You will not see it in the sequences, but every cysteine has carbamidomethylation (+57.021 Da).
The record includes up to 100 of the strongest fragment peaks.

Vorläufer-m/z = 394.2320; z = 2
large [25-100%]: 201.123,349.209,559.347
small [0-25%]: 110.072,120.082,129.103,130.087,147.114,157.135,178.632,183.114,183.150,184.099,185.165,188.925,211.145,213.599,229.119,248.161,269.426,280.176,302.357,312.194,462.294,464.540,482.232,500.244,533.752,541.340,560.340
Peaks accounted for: 147.114 (y1 +K); 248.161 (y2 +T); 349.209 (y3 +T); 462.294 (y4 +I); 559.347 (y5 +P); 280.176 (y5++); 229.119 (b2 +DL); 129.103 (y1-H2O); 130.087 (y1-NH3); 541.340 (y5-H2O); 201.123 (a2); 183.150 (internal LP-CO); 211.145 (internal LP); 312.194 (internal PIT)
First choice: DLPITTK
Confidence: 99%
Calculated mass: 786.4487 Da; Error: +0.9 ppm; Share of listed intensity explained: 79%; Bonds covered: 5 of 6; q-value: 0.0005; Protein match: Exoribonuclease II, mitochondrial (DSS1, P39112); Observed mass: 786.449 Da

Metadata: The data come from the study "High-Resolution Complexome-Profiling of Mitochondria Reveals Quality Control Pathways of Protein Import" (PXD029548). Taxonomy: Saccharomyces cerevisiae. Sample conditions: material: isolated mitochondria; extract: digitonin-solubilised protein complexes, blue native gel slice; fraction: gel slice 113. Proteolytic enzyme: trypsin. Spectra from Orbitrap Exploris 480.